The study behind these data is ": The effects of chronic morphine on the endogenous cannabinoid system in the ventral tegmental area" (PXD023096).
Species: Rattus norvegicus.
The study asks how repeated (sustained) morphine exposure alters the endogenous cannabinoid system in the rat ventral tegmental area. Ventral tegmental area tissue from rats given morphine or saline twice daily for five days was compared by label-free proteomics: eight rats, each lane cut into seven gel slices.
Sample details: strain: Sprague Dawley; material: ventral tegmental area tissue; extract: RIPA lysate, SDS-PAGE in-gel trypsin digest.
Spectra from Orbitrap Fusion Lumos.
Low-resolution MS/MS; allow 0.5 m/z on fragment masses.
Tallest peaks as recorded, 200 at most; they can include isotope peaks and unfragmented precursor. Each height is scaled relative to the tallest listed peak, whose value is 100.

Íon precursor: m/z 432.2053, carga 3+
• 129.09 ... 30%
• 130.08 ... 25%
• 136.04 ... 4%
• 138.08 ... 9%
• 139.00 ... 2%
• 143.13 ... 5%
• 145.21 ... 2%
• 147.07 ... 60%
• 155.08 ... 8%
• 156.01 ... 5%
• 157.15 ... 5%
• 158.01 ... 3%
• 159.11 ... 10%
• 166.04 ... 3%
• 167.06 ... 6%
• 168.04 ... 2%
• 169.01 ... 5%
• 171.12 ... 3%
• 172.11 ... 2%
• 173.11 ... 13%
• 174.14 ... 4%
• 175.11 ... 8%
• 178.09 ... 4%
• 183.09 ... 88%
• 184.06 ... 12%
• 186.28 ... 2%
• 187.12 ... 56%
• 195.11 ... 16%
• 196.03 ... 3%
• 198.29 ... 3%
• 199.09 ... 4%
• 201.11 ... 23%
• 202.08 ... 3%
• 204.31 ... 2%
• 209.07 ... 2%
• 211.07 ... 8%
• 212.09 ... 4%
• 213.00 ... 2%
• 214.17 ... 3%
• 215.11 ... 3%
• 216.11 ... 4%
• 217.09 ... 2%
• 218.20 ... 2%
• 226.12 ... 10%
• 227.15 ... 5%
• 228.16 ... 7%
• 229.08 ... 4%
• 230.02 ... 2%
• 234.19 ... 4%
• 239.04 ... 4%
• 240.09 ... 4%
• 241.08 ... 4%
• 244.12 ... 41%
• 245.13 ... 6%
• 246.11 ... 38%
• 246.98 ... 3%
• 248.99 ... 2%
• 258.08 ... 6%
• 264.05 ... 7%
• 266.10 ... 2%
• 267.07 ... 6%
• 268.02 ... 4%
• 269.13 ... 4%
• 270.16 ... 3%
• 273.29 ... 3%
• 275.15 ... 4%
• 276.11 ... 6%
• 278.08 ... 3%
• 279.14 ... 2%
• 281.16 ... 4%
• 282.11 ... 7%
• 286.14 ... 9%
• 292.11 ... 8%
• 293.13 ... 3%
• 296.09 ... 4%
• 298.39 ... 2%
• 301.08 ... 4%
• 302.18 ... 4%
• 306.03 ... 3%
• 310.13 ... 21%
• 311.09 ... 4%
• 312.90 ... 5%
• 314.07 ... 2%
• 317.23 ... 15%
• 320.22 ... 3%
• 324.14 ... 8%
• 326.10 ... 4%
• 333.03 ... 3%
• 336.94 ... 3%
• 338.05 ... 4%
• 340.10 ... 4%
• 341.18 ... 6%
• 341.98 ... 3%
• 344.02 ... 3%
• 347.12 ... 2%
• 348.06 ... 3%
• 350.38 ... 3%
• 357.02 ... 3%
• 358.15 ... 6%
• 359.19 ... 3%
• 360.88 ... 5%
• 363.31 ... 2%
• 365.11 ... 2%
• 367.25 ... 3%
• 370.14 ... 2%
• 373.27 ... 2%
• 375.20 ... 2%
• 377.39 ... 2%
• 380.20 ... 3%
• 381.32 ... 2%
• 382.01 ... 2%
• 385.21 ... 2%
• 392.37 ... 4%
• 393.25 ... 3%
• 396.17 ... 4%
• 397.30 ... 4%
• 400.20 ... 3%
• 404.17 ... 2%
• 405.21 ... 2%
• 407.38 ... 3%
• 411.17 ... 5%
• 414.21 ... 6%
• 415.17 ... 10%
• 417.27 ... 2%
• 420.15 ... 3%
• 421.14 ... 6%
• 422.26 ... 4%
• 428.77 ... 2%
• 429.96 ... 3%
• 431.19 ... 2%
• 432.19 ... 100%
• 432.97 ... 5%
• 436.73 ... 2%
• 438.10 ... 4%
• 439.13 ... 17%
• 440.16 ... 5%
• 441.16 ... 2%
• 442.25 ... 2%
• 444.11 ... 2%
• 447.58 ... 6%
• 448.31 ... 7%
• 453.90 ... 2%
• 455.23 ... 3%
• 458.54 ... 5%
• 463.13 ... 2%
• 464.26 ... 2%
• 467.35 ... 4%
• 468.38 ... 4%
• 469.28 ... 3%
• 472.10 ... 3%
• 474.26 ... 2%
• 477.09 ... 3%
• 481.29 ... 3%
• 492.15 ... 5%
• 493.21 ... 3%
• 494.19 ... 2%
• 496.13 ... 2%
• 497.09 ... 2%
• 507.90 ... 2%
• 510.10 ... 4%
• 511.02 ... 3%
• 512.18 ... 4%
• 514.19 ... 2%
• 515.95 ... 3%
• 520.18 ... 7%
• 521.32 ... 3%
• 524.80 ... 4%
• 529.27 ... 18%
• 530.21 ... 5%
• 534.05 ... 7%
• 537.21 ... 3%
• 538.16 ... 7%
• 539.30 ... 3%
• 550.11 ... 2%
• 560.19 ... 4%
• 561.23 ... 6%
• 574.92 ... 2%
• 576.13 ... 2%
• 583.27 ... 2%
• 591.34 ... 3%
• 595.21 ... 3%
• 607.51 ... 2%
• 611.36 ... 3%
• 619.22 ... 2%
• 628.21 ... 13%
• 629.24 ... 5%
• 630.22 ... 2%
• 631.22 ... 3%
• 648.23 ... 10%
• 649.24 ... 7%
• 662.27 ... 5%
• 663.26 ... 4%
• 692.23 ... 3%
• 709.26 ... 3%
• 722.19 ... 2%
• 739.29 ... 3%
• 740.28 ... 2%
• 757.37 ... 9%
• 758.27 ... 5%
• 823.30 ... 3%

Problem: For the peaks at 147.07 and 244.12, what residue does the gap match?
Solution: Delta = 97.05; match: proline (P) (residue mass 97.05).

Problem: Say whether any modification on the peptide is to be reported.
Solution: Yes (phosphorylation on S2).

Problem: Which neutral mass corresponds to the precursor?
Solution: First m/z − 1.00728, then × 3: 1293.594 Da.

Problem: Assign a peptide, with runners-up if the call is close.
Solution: QS[Phospho]EIKVDGGGPK - confident, 99%

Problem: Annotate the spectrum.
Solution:
129.09 y1-H2O
147.07 y1
226.12 y2-H2O
244.12 y2
415.17 y5
538.16 b4
539.30 b4 M+1
648.23 b5-H2O
757.37 y8
758.27 y8 M+1

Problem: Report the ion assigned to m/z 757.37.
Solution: Peak at m/z 757.37, assigned y8: the last 8 residues (KVDGGGPK), charge 1+.